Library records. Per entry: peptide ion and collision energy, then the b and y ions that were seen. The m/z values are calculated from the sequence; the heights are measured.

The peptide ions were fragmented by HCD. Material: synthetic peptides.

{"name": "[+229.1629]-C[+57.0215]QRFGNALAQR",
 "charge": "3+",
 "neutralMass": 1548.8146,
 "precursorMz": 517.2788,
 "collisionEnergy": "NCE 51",
 "mz_values": [175.119, 303.178, 337.684, 374.215, 390.201, 411.218, 439.729, 487.299, 496.750, 516.789, 518.259, 532.269, 558.336, 588.811, 672.379, 729.400, 876.469, 992.493, 1063.531],
 "intensity_values": [71, 10, 10, 30, 54, 2, 9, 14, 63, 1, 100, 8, 12, 2, 6, 16, 11, 9, 3],
 "label": ["y1", "y2", "b3^2+", "y3", "b1", "b4^2+", "b5^2+", "y4", "b6^2+", "y9^2+", "b2", "b7^2+", "y5", "b8^2+", "y6", "y7", "y8", "b6", "b7"]}

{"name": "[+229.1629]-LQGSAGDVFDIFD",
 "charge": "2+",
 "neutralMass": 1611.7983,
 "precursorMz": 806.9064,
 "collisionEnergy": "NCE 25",
 "mz_values": [281.113, 686.403, 858.452, 957.520, 1104.589, 1219.616, 1332.700],
 "intensity_values": [60, 16, 59, 51, 13, 100, 38],
 "label": ["y2", "b5", "b7", "b8", "b9", "b10", "b11"]}

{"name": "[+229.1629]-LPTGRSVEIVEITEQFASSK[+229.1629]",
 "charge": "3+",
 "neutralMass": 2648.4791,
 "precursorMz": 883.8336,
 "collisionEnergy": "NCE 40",
 "mz_values": [343.254, 376.276, 377.742, 421.258, 463.308, 470.793, 535.314, 541.355, 550.340, 591.856, 598.376, 621.377, 641.390, 705.911, 754.477, 762.453, 768.445, 812.977, 841.509, 877.498, 896.504, 941.528, 948.512, 1015.062, 1025.547, 1026.562, 1050.581, 1069.620, 1126.594, 1154.123, 1182.704, 1239.678, 1281.773, 1368.721, 1410.815, 1467.789, 1580.873, 1753.990],
 "intensity_values": [59, 38, 6, 2, 35, 3, 52, 4, 60, 29, 3, 63, 28, 100, 3, 23, 47, 17, 4, 14, 20, 13, 3, 2, 17, 5, 3, 21, 20, 13, 10, 8, 6, 4, 23, 3, 3, 2],
 "label": ["b1", "y1", "b5^2+", "b6^2+", "y2", "b7^2+", "b8^2+", "b3", "y3", "b9^2+", "b4", "y4", "b10^2+", "b11^2+", "b5", "b12^2+", "y5", "b13^2+", "b6", "b14^2+", "y6", "b15^2+", "y15^2+", "b16^2+", "y7", "y16^2+", "b17^2+", "b8", "y8", "y19^2+", "b9", "y9", "b10", "y10", "b11", "y11", "y12", "b14"]}

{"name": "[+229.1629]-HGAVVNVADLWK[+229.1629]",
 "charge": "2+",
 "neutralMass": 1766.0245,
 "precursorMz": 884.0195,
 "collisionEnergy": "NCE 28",
 "mz_values": [367.229, 376.276, 495.288, 562.355, 594.356, 675.439, 693.424, 807.467, 861.503, 1074.615, 1092.600, 1173.683, 1400.810],
 "intensity_values": [75, 50, 50, 25, 50, 100, 25, 25, 25, 25, 50, 25, 50],
 "label": ["b1", "y1", "b3", "y2", "b4", "y3", "b5", "b6", "y5", "y7", "b9", "y8", "y11"]}

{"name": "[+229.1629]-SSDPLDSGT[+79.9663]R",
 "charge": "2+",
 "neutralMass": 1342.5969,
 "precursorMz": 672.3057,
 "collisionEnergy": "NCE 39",
 "mz_values": [175.119, 317.202, 404.234, 519.261, 616.314, 729.398, 825.350, 844.425, 931.457, 988.478],
 "intensity_values": [19, 7, 5, 100, 6, 6, 1, 26, 2, 1],
 "label": ["y1", "b1", "b2", "b3", "b4", "b5", "y7", "b6", "b7", "b8"]}

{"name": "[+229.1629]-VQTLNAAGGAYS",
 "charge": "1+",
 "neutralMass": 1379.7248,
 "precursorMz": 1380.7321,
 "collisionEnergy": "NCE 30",
 "mz_values": [269.113, 329.239, 457.297, 525.230, 558.345, 596.267, 671.429, 710.310, 785.472, 856.509, 927.546, 984.568, 1041.589, 1052.501, 1112.626, 1275.689],
 "intensity_values": [2, 41, 55, 1, 69, 1, 65, 1, 100, 93, 63, 24, 33, 1, 39, 16],
 "label": ["y2", "b1", "b2", "y6", "b3", "y7", "b4", "y8", "b5", "b6", "b7", "b8", "b9", "y11", "b10", "b11"]}

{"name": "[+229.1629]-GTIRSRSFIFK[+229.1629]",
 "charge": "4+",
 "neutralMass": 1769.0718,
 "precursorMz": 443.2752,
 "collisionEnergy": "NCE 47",
 "mz_values": [262.176, 287.192, 300.857, 329.216, 329.868, 372.732, 376.276, 378.891, 388.239, 450.782, 494.298, 501.323, 523.344, 557.335, 567.833, 636.428, 744.457],
 "intensity_values": [1, 23, 23, 12, 8, 4, 100, 2, 51, 4, 3, 18, 86, 3, 5, 7, 5],
 "label": ["y2^2+", "b1", "b6^3+", "b4^2+", "b7^3+", "b5^2+", "y1", "b8^3+", "b2", "b6^2+", "b7^2+", "b3", "y2", "y7^2+", "b8^2+", "y3", "b5"]}

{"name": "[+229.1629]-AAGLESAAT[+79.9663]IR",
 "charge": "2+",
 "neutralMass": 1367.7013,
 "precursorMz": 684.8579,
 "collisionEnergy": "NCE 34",
 "mz_values": [175.119, 288.203, 301.207, 372.244, 429.266, 542.350, 671.393, 758.425, 829.462, 900.499],
 "intensity_values": [89, 100, 46, 27, 15, 23, 45, 25, 27, 25],
 "label": ["y1", "y2", "b1", "b2", "b3", "b4", "b5", "b6", "b7", "b8"]}

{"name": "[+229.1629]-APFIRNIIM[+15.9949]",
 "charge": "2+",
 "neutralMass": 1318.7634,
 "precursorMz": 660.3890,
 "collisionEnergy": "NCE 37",
 "mz_values": [166.053, 279.137, 301.207, 398.260, 407.760, 464.782, 521.324, 545.328, 577.866, 658.413, 775.449, 814.514, 922.518, 928.557, 1019.571, 1041.641, 1154.725],
 "intensity_values": [18, 10, 100, 2, 33, 42, 59, 42, 74, 35, 2, 2, 1, 5, 27, 7, 2],
 "label": ["y1", "y2", "b1", "b2", "b5^2+", "b6^2+", "b7^2+", "b3", "b8^2+", "b4", "y6", "b5", "y7", "b6", "y8", "b7", "b8"]}

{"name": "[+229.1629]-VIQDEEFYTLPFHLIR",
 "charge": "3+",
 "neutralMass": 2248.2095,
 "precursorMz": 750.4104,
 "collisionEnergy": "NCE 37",
 "mz_values": [175.119, 269.677, 288.203, 329.239, 343.211, 391.737, 401.287, 442.323, 448.279, 538.346, 570.381, 685.408, 782.467, 814.451, 895.551, 943.493, 996.599, 1090.562, 1159.662, 1253.625, 1306.731, 1354.673],
 "intensity_values": [12, 7, 5, 17, 6, 17, 9, 23, 3, 15, 24, 50, 100, 31, 16, 74, 27, 27, 12, 4, 4, 2],
 "label": ["y1", "y4^2+", "y2", "b1", "y5^2+", "y6^2+", "y3", "b2", "y7^2+", "y4", "b3", "b4", "y6", "b5", "y7", "b6", "y8", "b7", "y9", "b8", "y10", "b9"]}

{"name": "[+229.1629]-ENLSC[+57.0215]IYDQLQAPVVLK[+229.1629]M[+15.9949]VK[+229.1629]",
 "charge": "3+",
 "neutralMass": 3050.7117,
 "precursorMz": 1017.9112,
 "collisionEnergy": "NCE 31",
 "mz_values": [359.213, 376.276, 473.256, 475.344, 490.322, 546.864, 586.340, 596.399, 622.380, 673.372, 694.459, 729.978, 794.007, 833.402, 850.549, 914.578, 946.487, 972.092, 979.637, 1053.624, 1092.722, 1109.550, 1110.166, 1190.181, 1191.790, 1215.677, 1224.577, 1233.697, 1289.195, 1290.239, 1338.729, 1347.260, 1352.635, 1387.911, 1458.948, 1465.719, 1587.007, 1593.778, 1664.815],
 "intensity_values": [16, 39, 13, 8, 14, 9, 29, 13, 16, 24, 95, 57, 25, 70, 17, 54, 100, 12, 17, 20, 17, 48, 7, 9, 19, 30, 88, 16, 9, 8, 15, 15, 50, 93, 23, 30, 17, 25, 32],
 "label": ["b1", "y1", "b2", "y2", "y4^2+", "y5^2+", "b3", "y6^2+", "y3", "b4", "y8^2+", "y9^2+", "y10^2+", "b5", "y11^2+", "y12^2+", "b6", "y13^2+", "y4", "y14^2+", "y5", "b7", "y15^2+", "y16^2+", "y6", "b17^2+", "b8", "y17^2+", "b18^2+", "y18^2+", "b19^2+", "y19^2+", "b9", "y8", "y9", "b10", "y10", "b11", "b12"]}

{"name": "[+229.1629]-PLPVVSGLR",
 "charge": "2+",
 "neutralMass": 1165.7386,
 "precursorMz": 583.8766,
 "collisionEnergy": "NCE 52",
 "mz_values": [175.119, 288.203, 327.223, 345.224, 432.257, 440.307, 531.325, 537.360, 630.393, 636.428, 727.446, 735.497, 822.529, 840.530],
 "intensity_values": [100, 6, 11, 12, 11, 99, 6, 8, 3, 22, 15, 3, 2, 2],
 "label": ["y1", "y2", "b1", "y3", "y4", "b2", "y5", "b3", "y6", "b4", "y7", "b5", "b6", "y8"]}

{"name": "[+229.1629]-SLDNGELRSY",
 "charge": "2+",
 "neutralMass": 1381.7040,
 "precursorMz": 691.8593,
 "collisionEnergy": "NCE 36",
 "mz_values": [182.081, 269.113, 317.202, 425.214, 430.286, 538.298, 545.313, 557.806, 601.322, 659.356, 667.341, 716.378, 724.362, 838.405, 845.420, 953.432, 958.504, 1066.516],
 "intensity_values": [10, 14, 25, 6, 17, 67, 84, 30, 11, 18, 3, 39, 9, 93, 100, 15, 16, 15],
 "label": ["y1", "y2", "b1", "y3", "b2", "y4", "b3", "b8^2+", "b9^2+", "b4", "y5", "b5", "y6", "y7", "b6", "y8", "b7", "y9"]}

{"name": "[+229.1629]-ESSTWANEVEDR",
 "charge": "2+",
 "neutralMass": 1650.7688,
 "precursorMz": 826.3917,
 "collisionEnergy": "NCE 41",
 "mz_values": [175.119, 290.146, 359.213, 419.188, 446.245, 518.257, 533.277, 634.325, 647.299, 761.342, 820.404, 832.380, 891.441, 1005.484, 1018.459, 1119.506, 1134.526, 1206.539, 1233.595, 1293.571],
 "intensity_values": [100, 39, 33, 7, 16, 23, 20, 48, 6, 6, 23, 10, 22, 14, 9, 5, 9, 5, 2, 13],
 "label": ["y1", "y2", "b1", "y3", "b2", "y4", "b3", "b4", "y5", "y6", "b5", "y7", "b6", "b7", "y8", "y9", "b8", "y10", "b9", "y11"]}